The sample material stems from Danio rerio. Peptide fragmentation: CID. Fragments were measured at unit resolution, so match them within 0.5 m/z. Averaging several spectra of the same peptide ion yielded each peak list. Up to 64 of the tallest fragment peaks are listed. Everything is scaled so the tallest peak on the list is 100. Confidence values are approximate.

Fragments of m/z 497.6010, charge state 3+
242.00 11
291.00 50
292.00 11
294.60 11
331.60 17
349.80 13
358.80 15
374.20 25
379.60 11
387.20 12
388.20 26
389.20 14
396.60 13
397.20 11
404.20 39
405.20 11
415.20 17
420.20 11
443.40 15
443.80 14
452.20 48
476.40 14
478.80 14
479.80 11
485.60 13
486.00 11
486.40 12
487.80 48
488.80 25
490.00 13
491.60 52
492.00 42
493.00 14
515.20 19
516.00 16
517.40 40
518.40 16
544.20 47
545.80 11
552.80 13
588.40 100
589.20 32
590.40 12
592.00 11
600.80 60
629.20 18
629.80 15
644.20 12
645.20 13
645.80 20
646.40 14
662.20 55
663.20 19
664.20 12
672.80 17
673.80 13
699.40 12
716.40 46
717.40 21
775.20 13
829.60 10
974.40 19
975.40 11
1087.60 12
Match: LSADQM(ox)LQALLGSK
Reliability: confident
Alternatives: nothing close
Modified residues: oxidation on M6
Monoisotopic mass: 1489.7810 Da
Matched intensity: 66%
Bonds covered: 11 of 13
Residues whose order the peaks leave open: L1-S2, A3-D4
Peaks accounted for: 291.00 [y3] | 294.60 [y6 2+] | 358.80 [y7 2+] | 387.20 [b4 or y4-NH3] | 388.20 [b7 2+] | 404.20 [y4] | 405.20 [y4 13C] | 415.20 [y8 2+] | 452.20 [b8 2+] | 478.80 [b9-H2O 2+] | 487.80 [b9 2+] | 491.60 [prec-H2O 3+] | 515.20 [b5] | 517.40 [y5] | 518.40 [y5 13C] | 544.20 [b10 2+] | 552.80 [y10 2+] | 588.40 [y6] | 600.80 [b11 2+] | 629.20 [b12 2+] | 644.20 [b6-H2O] | 645.20 [b6-NH3] | 645.80 [y12 2+] | 662.20 [b6] | 663.20 [b6 13C] | 672.80 [b13 2+] | 699.40 [y7-NH3] | 716.40 [y7] | 717.40 [y7 13C] | 829.60 [y8] | 974.40 [b9] | 975.40 [b9 13C] | 1087.60 [b10]